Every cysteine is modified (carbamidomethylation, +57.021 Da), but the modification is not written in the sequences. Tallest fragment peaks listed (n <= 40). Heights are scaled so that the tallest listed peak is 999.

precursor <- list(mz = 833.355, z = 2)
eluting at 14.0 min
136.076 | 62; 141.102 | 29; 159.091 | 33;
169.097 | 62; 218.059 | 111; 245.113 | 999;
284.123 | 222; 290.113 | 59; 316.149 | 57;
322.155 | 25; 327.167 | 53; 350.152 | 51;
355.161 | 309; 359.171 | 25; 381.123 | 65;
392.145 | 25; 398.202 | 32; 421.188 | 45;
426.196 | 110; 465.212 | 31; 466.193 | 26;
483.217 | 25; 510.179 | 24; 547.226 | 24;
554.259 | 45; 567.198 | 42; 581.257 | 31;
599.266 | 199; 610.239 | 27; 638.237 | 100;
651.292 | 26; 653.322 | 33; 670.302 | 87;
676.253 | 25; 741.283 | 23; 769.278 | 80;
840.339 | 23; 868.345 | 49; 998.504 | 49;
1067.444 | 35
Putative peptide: GCYWAMVQAPADAPE, probability 99%
Elemental formula: C73H104N18O23S2; Calculated monoisotopic mass: 1664.6963 Da; Share of listed intensity explained: 83%; Measured neutral mass: 1664.695 Da
Peak identities: y2+ at 245.113, APAD internal at 355.161, PAD internal at 284.123, y6+ at 599.266, b2+ at 218.059, b5+ at 638.237, y7+ at 670.302, b6+ at 769.278, b3+ at 381.123, imm Y at 136.076, AP internal at 169.097, y3+ at 316.149, YW internal at 350.152, b7+ at 868.345, YWA internal at 421.188, b4+ at 567.198, b9+ at 1067.444, imm W at 159.091, y6-H2O+ at 581.257, AP-CO internal at 141.102, a5+ at 610.239, YW-CO internal at 322.155, MVQ internal at 359.171, CYW internal at 510.179, a6+ at 741.283

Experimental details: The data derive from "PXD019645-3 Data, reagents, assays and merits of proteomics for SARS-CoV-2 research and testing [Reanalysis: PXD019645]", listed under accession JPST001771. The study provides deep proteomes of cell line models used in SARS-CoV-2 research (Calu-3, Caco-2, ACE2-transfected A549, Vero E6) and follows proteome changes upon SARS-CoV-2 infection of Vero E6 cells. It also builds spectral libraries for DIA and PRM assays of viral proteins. Cleaved with trypsin. Tandem mass spectra were obtained on Orbitrap Fusion Lumos.